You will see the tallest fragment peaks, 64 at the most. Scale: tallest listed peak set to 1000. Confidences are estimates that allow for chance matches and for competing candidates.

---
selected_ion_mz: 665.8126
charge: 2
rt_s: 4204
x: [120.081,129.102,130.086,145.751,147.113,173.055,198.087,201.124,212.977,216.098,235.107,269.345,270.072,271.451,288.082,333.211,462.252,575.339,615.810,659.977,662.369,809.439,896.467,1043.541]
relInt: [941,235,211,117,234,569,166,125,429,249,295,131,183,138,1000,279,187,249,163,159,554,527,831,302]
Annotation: y1+ 147.113, y3+ 333.211, y4+ 462.252, y5+ 575.339, y6+ 662.369, y7+ 809.439, y8+ 896.467, y9+ 1043.541, b2+ 173.055, b3+ 288.082, y1-H2O+ 129.102, y1-NH3+ 130.086, b3-H2O+ 270.072, int. SL 201.124, int. FS 235.107, immonium F 120.081
Candidate: DGDFSFSLESVK (confident)
PTMs: none
Explained intensity: 81%
Cleavages seen: 9 of 11
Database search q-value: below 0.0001
Protein: Guanylin (GUCA2A, E1BIM0)
Location: 63-74
Protein's organism: Bos taurus

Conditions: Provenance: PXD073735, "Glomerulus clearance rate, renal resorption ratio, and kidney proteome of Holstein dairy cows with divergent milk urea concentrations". This sample is of Bos taurus origin. Recorded for this sample: strain: German Holstein; material: kidney cortex and medulla; medium: total mixed ration, 15% crude protein. Peptides were produced with trypsin as the protease. What were the spectra measured on? Q Exactive HF.